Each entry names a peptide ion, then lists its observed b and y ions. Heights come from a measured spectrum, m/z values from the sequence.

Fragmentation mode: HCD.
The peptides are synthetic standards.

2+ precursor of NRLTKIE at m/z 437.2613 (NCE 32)
```
148.06,2100 y1
261.14,1500 y2
271.15,800 b2
307.19,200 b5²⁺
363.73,2900 b6²⁺
384.24,600 b3
389.24,300 y3
485.28,2700 b4
490.29,100 y4
613.38,10000 b5
726.46,600 b6
```

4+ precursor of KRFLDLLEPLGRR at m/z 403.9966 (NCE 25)
```
273.18,270 b4²⁺
280.84,270 y7³⁺
299.69,6484 y5²⁺
318.53,540 y8³⁺
330.70,2162 b5²⁺
364.21,4866 y6²⁺
387.24,1081 b6²⁺
388.24,540 y3
420.76,10000 y7²⁺
443.78,540 b7²⁺
477.30,5674 y8²⁺
495.63,811 y12³⁺
508.30,1081 b8²⁺
534.81,3242 y9²⁺
545.36,270 b4
660.38,540 b5
773.47,270 b6
```

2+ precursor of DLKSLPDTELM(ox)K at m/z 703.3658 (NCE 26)
```
147.11,700 y1
229.12,500 b2
294.15,1200 y2
357.21,1700 b3
407.23,900 y3
444.25,2300 b4
500.25,100 b9²⁺
536.27,400 y4
556.80,100 b10²⁺
557.33,5000 b5
589.31,6602 y10²⁺
637.32,1600 y5
645.85,4399 y11²⁺
654.38,100 b6
752.35,300 y6
769.41,700 b7
849.40,10000 y7
962.49,1801 y8
999.50,400 b9
1049.52,4900 y9
1112.58,300 b10
1177.61,400 y10
1259.62,100 b11
```

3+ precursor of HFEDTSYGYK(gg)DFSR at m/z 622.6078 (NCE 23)
```
175.12,1300 y1
262.15,1899 y2
285.13,2900 b2
315.63,100 b5²⁺
359.15,100 b6²⁺
383.70,4399 y5²⁺
409.22,3701 y3
414.18,500 b3
440.68,400 b7²⁺
465.23,6899 y6²⁺
469.19,2100 b8²⁺
493.74,10000 y7²⁺
524.25,9702 y4
529.20,2300 b4
550.72,200 b9²⁺
575.27,5801 y8²⁺
618.79,900 y9²⁺
630.25,1600 b5
669.31,2300 y10²⁺
671.79,2000 b10²⁺
717.28,6602 b6
726.82,400 y11²⁺
729.30,2100 b11²⁺
766.38,7598 y5
791.34,2200 y12²⁺
802.84,200 b12²⁺
846.35,300 b13²⁺
864.88,2700 y13²⁺
880.35,3301 b7
929.45,2700 y6
937.37,5298 b8
986.47,6401 y7
1100.43,2300 b9
1149.53,900 y8
1236.56,200 y9
```

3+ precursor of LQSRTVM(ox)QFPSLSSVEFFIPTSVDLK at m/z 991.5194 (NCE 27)
```
147.11,975 y1
242.15,732 b2
260.20,854 y2
375.22,488 y3
480.75,732 b8²⁺
554.28,854 b9²⁺
561.32,488 y5
586.33,366 b5
602.81,366 b10²⁺
662.37,366 y6
685.40,610 b6
702.87,610 b12²⁺
746.38,610 b13²⁺
759.42,10000 y7
789.90,488 b14²⁺
832.43,732 b7
839.44,488 b15²⁺
872.51,3416 y8
903.96,1097 b16²⁺
960.49,1830 b8
977.49,1342 b17²⁺
1019.58,3779 y9
1051.02,610 b18²⁺
1107.56,5488 b9
1156.09,488 b20²⁺
1166.65,3416 y10
1244.64,610 y22²⁺
1250.13,854 b22²⁺
1291.65,488 b11
1295.69,4634 y11
1394.76,975 y12
1404.73,732 b12
1481.79,488 y13
1568.82,854 y14
1677.86,366 b15
```

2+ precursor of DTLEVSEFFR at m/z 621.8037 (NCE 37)
```
175.12,2900 y1
217.08,4900 b2
322.19,1000 y2
330.17,1200 b3
459.21,1000 b4
469.26,3101 y3
558.28,100 b5
598.30,1600 y4
685.33,9600 y5
784.40,10000 y6
913.44,8398 y7
1026.53,2500 y8
```

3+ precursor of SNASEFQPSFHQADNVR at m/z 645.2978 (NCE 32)
```
175.12,1282 y1
202.08,10000 b2
273.12,2820 b3
274.19,385 y2
360.15,385 b4
388.23,2563 y3
420.21,1282 y7²⁺
489.19,128 b5
493.74,769 y8²⁺
503.26,769 y4
537.26,769 y9²⁺
574.29,2307 y5
585.79,9487 y10²⁺
649.82,256 y11²⁺
702.35,2693 y6
723.35,1154 y12²⁺
787.87,641 y13²⁺
831.39,1538 y14²⁺
839.41,2563 y7
866.91,897 y15²⁺
986.48,769 y8
1073.51,897 y9
1170.57,7437 y10
1298.62,256 y11
```

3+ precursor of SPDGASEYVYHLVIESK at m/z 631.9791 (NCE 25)
```
147.11,588 y1
185.09,4119 b2
234.14,6472 y2
300.12,3530 b3
357.14,1177 b4
363.19,588 y3
413.25,1177 y7²⁺
428.18,1765 b5
476.27,1177 y4
494.78,1177 y8²⁺
575.34,1765 y5
603.76,2353 b11²⁺
625.84,2353 y10²⁺
660.30,1765 b12²⁺
688.42,2353 y6
690.36,1177 y11²⁺
709.83,1177 b13²⁺
733.88,5885 y12²⁺
769.40,2353 y13²⁺
797.91,6472 y14²⁺
807.32,588 b8
825.48,1765 y7
830.90,1765 b15²⁺
855.42,10000 y15²⁺
906.38,588 b9
988.55,1177 y8
```

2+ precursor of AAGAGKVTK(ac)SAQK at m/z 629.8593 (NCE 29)
```
143.08,1500 b2
147.11,2300 y1
200.10,3501 b3
271.14,2000 b4
275.17,1200 y2
328.16,1801 b5
346.21,1200 y3
413.74,200 b9²⁺
433.24,2300 y4
456.26,2000 b6
457.26,1000 b10²⁺
466.28,1100 y8²⁺
492.78,300 b11²⁺
494.79,3000 y9²⁺
530.31,2100 y10²⁺
555.32,3401 b7
556.81,500 b12²⁺
558.82,10000 y11²⁺
594.34,4299 y12²⁺
603.35,1899 y5
656.37,800 b8
704.39,5801 y6
803.46,7798 y7
826.48,1400 b9
913.51,1000 b10
931.56,1500 y8
984.55,2000 b11
988.58,4800 y9
1059.62,500 y10
1112.61,1899 b12
1116.64,1400 y11
```